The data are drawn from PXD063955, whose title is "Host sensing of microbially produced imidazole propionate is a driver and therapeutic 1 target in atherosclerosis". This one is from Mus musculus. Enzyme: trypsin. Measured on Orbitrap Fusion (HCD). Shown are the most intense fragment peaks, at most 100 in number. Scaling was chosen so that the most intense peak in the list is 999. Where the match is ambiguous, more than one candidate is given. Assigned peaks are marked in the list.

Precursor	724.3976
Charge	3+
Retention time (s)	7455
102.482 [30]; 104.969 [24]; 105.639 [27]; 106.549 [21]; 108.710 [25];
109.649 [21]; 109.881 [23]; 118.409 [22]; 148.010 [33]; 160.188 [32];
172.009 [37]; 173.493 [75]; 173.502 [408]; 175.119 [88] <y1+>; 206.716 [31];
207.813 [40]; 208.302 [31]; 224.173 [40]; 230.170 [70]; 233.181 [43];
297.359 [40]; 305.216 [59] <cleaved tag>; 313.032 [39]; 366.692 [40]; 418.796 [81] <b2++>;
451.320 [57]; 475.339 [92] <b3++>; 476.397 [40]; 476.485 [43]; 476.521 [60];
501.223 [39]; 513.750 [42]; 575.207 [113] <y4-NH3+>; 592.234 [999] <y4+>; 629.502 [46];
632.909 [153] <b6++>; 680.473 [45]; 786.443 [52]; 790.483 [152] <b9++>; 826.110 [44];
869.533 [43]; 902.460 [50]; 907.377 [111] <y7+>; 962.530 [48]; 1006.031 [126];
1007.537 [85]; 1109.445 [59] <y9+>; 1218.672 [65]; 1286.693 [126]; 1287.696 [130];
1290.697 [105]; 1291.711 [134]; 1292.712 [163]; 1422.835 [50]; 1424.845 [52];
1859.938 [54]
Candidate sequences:
#1 (tmtpro)-K(tmtpro)VLISDSLDPC(cam)C(cam)R | 99%
PTMs: a TMTpro tag on the N-terminus, a TMTpro tag on K1, carbamidomethylation on C11 and carbamidomethylation on C12
Molecular formula: C80[13C]14H161N21[15N]4O28S2
Mass error: -1.2 ppm
Explained intensity: 40%
Bonds covered: 6 of 12
Source protein: D-3-phosphoglycerate dehydrogenase (Phgdh, Q61753)
Location: 8-20
Organism: Mus musculus
Neutral mass: 2170.171 Da